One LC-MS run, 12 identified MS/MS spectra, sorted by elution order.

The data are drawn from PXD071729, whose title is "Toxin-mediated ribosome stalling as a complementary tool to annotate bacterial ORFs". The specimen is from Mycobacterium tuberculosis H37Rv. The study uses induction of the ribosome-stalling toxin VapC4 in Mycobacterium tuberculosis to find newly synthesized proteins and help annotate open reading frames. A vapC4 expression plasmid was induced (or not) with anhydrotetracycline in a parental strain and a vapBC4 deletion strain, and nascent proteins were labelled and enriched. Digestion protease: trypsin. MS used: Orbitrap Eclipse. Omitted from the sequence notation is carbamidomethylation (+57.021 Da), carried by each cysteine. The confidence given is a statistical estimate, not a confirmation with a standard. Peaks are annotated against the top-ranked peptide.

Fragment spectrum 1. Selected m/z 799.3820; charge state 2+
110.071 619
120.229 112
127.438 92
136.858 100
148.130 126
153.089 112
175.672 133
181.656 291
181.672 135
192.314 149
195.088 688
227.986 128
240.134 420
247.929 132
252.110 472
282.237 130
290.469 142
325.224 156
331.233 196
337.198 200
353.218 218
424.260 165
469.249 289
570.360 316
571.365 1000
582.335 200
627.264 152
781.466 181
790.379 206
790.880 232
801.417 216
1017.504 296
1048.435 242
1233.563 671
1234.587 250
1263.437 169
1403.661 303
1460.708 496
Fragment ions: 110.071 -> H immonium | 195.088 -> b2 | 252.110 -> b3 | 790.379 -> prec-18(2+) | 790.880 -> prec-17(2+) | 801.417 -> y6 | 1017.504 -> y8 | 1233.563 -> y10 | 1403.661 -> y12 | 1460.708 -> y13
Proposed peptides:
  HGGISESEEQQQLR: 90%

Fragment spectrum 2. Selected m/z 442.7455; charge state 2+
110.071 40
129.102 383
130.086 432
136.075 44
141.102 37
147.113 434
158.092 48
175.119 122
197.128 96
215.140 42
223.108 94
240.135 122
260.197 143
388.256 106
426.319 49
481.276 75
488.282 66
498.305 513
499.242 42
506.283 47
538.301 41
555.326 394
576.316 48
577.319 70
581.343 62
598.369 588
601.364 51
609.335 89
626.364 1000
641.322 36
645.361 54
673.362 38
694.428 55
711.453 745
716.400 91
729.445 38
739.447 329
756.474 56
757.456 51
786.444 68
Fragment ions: 141.102 -> a2 | 158.092 -> y1-17 | 175.119 -> y1 | 240.135 -> b3 | 645.361 -> y5 | 716.400 -> y6
Proposed peptides:
  APAVEELR: 90%
Likely co-fragmented peptide: RLIDGALK (2+), giving 147.113 -> y1 | 260.197 -> y2 | 388.256 -> y4 | 498.305 -> b4 | 555.326 -> b5 | 626.364 -> b6 | 729.445 -> y7 | 739.447 -> b7

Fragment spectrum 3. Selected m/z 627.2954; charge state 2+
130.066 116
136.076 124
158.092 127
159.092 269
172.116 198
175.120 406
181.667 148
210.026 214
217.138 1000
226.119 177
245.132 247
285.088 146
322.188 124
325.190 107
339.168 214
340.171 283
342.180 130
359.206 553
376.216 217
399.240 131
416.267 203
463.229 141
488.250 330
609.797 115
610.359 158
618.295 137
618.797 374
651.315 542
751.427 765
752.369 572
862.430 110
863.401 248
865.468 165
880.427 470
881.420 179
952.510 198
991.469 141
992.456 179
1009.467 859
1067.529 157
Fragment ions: 136.076 -> Y immonium | 158.092 -> y1-17 | 175.120 -> y1 | 217.138 -> a2 | 245.132 -> b2 | 342.180 -> y3-17 | 359.206 -> y3 | 488.250 -> y4 | 618.295 -> prec-18(2+) | 618.797 -> prec-17(2+) | 651.315 -> y5 | 752.369 -> y6 | 863.401 -> y7-17 | 880.427 -> y7 | 991.469 -> y8-18 | 992.456 -> b8 | 1009.467 -> y8
Proposed peptides:
  MLEQTYEPSR: 99%

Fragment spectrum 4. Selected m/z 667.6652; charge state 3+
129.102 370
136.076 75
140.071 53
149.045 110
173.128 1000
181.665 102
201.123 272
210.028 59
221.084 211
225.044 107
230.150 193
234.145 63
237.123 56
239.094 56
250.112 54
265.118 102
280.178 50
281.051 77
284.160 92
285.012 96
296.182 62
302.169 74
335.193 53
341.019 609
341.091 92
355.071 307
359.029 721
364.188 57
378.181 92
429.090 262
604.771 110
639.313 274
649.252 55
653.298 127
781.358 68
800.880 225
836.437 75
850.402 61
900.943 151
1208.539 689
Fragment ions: 129.102 -> y1-18 | 136.076 -> Y immonium | 173.128 -> a2 | 201.123 -> b2 | 230.150 -> internal TK | 234.145 -> y2 | 237.123 -> internal YT-28 | 265.118 -> internal YT | 284.160 -> b3-18 | 302.169 -> b3 | 335.193 -> y3 | 364.188 -> internal TVY | 604.771 -> y11(2+) | 653.298 -> y6 | 781.358 -> y7 | 800.880 -> y14(2+) | 850.402 -> y15(2+) | 900.943 -> y16(2+) | 1208.539 -> y11
Proposed peptides:
  TVTVYTKPACVQCSATSK: 90%

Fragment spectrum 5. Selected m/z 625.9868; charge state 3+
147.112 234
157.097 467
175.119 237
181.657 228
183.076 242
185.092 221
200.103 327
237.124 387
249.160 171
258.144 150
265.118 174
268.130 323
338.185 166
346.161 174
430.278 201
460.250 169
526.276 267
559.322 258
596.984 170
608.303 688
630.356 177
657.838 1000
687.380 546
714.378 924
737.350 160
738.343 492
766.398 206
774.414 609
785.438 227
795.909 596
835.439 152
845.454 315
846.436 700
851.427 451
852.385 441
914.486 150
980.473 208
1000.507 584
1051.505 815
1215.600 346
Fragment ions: 147.112 -> y1 | 157.097 -> a2 | 185.092 -> b2 | 237.124 -> internal TY-28 | 258.144 -> a3 | 265.118 -> internal TY | 268.130 -> b3-18 | 608.303 -> y11(2+) | 657.838 -> y12(2+) | 714.378 -> y13(2+) | 795.909 -> y14(2+) | 846.436 -> y15(2+) | 1000.507 -> y9 | 1215.600 -> y11
Proposed peptides:
  SPTYIVSQPDRDGIAEK: 90%
Likely co-fragmented peptide: AQAEIYDVADR (2+), giving 175.119 -> y1 | 200.103 -> b2 | 460.250 -> y4 | 738.343 -> y6 | 851.427 -> y7 | 980.473 -> y8 | 1051.505 -> y9

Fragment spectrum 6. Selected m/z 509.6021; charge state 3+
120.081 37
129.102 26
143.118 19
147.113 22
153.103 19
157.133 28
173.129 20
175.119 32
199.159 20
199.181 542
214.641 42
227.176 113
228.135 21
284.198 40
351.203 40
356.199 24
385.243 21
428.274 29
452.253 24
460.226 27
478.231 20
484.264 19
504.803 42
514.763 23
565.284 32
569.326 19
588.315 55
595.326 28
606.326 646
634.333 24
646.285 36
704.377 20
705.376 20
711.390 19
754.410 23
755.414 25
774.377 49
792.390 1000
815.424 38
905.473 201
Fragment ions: 175.119 -> y1 | 214.641 -> y3(2+) | 356.199 -> y6(2+) | 428.274 -> y3 | 504.803 -> y9(2+) | 569.326 -> y10(2+) | 711.390 -> y6
Proposed peptides:
  SGSGTELALPADPRR: 90%
Likely co-fragmented peptide: IIGEPGTGFK (2+), giving 147.113 -> y1 | 227.176 -> b2 | 284.198 -> b3 | 351.203 -> y3 | 452.253 -> y4 | 606.326 -> y6 | 792.390 -> y8 | 905.473 -> y9

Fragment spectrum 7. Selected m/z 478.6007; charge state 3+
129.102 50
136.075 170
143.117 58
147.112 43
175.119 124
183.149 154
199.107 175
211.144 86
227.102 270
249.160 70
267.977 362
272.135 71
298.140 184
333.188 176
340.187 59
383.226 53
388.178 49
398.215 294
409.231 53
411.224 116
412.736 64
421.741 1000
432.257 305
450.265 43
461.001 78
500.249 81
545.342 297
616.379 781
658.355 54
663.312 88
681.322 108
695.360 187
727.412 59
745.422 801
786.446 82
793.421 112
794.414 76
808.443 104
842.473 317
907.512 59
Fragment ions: 143.117 -> a2 | 175.119 -> y1 | 409.231 -> y3 | 695.360 -> y7 | 808.443 -> y8 | 907.512 -> y9
Proposed peptides:
  IGDAAVVIGASAPHR: 90%
Likely co-fragmented peptide: LPEALVSAR (2+), giving 211.144 -> b2 | 333.188 -> y3 | 340.187 -> b3 | 411.224 -> b4 | 432.257 -> y4 | 545.342 -> y5 | 616.379 -> y6 | 745.422 -> y7 | 842.473 -> y8

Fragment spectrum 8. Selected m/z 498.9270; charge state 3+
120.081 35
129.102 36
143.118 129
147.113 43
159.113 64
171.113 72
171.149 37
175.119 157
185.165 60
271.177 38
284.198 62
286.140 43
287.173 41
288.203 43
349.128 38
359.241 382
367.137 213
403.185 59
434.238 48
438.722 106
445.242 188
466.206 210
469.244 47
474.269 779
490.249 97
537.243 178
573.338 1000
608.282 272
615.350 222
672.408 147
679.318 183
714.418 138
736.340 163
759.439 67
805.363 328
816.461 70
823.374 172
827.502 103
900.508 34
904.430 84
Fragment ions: 175.119 -> y1 | 271.177 -> y2-17 | 286.140 -> internal VDA | 287.173 -> y5(2+) | 288.203 -> y2 | 349.128 -> b3-18 | 359.241 -> y3 | 367.137 -> b3 | 403.185 -> b9-18(2+) | 466.206 -> b4 | 474.269 -> y4 | 537.243 -> b5 | 573.338 -> y5 | 608.282 -> b6 | 672.408 -> y6 | 679.318 -> b7 | 736.340 -> b8 | 759.439 -> y7 | 805.363 -> b9-18 | 816.461 -> y8 | 823.374 -> b9 | 904.430 -> b10-18
Proposed peptides:
  DNHVAAAGSVVDALR: 99%
Likely co-fragmented peptide: AVLVGLPGSGK (2+), giving 147.113 -> y1 | 171.113 -> b2 | 284.198 -> b3 | 445.242 -> y5 | 615.350 -> y7 | 714.418 -> y8 | 827.502 -> y9

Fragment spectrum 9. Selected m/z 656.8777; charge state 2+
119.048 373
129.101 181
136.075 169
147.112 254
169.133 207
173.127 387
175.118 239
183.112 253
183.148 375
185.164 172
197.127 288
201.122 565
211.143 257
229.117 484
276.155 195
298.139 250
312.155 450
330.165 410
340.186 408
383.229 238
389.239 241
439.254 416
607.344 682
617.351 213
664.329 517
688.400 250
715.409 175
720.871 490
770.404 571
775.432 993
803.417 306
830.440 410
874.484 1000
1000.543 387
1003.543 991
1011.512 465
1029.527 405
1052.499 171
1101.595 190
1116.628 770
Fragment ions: 169.133 -> a2 | 175.118 -> y1 | 197.127 -> b2 | 340.186 -> internal PLE | 439.254 -> b4 | 607.344 -> y11(2+) | 688.400 -> y6 | 775.432 -> y7 | 1003.543 -> y9 | 1116.628 -> y10
Proposed peptides:
  VPLEVSTEALVR: 99%
Likely co-fragmented peptide: LDTVVISTQHAADIDLEK (3+), giving 147.112 -> y1 | 229.117 -> b2 | 276.155 -> y2 | 330.165 -> b3 | 389.239 -> y3 | 617.351 -> y5 | 803.417 -> y7 | 1011.512 -> y9

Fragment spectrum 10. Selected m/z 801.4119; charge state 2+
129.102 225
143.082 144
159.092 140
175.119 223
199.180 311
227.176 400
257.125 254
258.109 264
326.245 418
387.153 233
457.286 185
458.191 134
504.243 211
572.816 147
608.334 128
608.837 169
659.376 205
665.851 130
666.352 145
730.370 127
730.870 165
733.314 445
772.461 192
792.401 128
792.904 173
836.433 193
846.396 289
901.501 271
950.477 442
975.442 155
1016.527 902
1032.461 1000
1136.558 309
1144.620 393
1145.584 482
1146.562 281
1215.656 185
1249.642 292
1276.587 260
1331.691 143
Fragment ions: 175.119 -> y1 | 199.180 -> a2 | 227.176 -> b2 | 326.245 -> b3 | 457.286 -> b4 | 504.243 -> y4 | 733.314 -> y7 | 792.904 -> prec-17(2+) | 846.396 -> y8 | 975.442 -> y9 | 1032.461 -> y10 | 1276.587 -> y12
Proposed peptides:
  LIVMIGEIGGDAEER: 99%

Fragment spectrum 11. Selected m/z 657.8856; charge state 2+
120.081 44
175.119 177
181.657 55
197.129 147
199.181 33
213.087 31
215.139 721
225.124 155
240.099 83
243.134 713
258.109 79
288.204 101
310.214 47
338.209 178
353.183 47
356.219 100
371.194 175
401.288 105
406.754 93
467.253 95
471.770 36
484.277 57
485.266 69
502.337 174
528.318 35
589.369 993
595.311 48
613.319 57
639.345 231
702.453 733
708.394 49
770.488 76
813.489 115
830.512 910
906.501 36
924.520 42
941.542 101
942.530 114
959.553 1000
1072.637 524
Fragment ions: 175.119 -> y1 | 215.139 -> a2 | 225.124 -> b2-18 | 240.099 -> internal EQ-18 | 243.134 -> b2 | 258.109 -> internal EQ | 288.204 -> y2 | 338.209 -> b3-18 | 353.183 -> internal LEQ-18 | 356.219 -> b3 | 371.194 -> internal LEQ | 401.288 -> y3 | 406.754 -> y7-18(2+) | 467.253 -> b4-18 | 471.770 -> y8-17(2+) | 484.277 -> internal LLEQ | 485.266 -> b4 | 502.337 -> y4 | 589.369 -> y5 | 595.311 -> b5-18 | 613.319 -> b5 | 702.453 -> y6 | 708.394 -> b6-18 | 813.489 -> y7-17 | 830.512 -> y7 | 941.542 -> y8-18 | 942.530 -> y8-17 | 959.553 -> y8 | 1072.637 -> y9
Proposed peptides:
  ELLEQISTLIR: 99%

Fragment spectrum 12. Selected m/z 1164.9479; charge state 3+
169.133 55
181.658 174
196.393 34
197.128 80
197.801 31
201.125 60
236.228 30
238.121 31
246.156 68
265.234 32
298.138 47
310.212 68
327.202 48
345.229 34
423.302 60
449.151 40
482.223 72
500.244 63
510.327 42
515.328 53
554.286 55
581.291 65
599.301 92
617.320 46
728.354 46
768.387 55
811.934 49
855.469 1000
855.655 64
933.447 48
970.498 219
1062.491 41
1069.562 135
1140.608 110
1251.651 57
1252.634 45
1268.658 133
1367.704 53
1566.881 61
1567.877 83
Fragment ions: 169.133 -> internal PV-28 | 197.128 -> internal PV | 201.125 -> a2 | 246.156 -> y2 | 298.138 -> b3-18 | 310.212 -> internal LPV | 345.229 -> y3 | 500.244 -> b5-18 | 510.327 -> internal PVIIS | 515.328 -> y5 | 599.301 -> b6-18 | 617.320 -> b6 | 811.934 -> y17(2+) | 855.469 -> y9 | 933.447 -> b9 | 970.498 -> y10 | 1062.491 -> b10 | 1069.562 -> y11 | 1140.608 -> y12 | 1251.651 -> y13-17 | 1268.658 -> y13 | 1367.704 -> y14
Proposed peptides:
  DLSTTVMGQEVSLPVIISPTGVQAVDPGGEVAVAR: 90%